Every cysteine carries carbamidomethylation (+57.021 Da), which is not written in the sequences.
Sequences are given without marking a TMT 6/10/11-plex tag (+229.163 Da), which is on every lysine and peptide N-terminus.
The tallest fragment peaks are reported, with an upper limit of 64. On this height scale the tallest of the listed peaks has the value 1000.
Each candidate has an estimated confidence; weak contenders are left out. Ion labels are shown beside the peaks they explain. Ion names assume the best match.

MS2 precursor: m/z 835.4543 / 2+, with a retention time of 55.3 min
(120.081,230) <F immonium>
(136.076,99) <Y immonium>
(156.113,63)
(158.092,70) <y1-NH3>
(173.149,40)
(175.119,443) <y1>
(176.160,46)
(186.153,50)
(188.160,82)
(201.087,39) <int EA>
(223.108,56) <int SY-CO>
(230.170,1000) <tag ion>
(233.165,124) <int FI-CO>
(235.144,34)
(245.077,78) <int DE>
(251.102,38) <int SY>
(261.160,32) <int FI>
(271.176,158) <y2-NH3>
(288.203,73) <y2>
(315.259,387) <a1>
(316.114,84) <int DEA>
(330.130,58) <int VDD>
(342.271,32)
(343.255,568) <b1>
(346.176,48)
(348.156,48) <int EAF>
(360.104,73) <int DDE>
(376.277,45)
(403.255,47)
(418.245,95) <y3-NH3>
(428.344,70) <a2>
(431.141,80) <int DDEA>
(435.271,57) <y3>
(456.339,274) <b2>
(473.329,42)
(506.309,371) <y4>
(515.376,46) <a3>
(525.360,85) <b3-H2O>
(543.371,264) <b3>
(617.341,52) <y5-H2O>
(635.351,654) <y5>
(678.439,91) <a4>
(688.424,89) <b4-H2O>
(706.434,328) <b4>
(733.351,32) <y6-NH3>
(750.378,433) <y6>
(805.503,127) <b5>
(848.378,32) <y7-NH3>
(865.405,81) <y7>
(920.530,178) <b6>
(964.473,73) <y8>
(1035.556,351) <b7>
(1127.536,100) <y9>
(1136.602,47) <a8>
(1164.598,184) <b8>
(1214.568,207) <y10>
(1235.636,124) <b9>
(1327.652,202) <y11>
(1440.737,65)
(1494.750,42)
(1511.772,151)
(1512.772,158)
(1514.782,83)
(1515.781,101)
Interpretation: LLSYVDDEAFIR
How sure: 0.99
PTMs: only the fixed ones; Molecular formula: C74[13C]4H121N16[15N]O23; Theoretical neutral mass: 1668.8926 Da; Error: +0.9 ppm; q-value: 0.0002; Precursor neutral mass: 1668.894 Da

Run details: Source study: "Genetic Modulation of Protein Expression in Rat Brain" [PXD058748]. The sample analysed here came from Rattus norvegicus. Recorded for this sample: material: whole brain. Proteolytic enzyme: trypsin. Instrument: Orbitrap Fusion (fragmentation by HCD).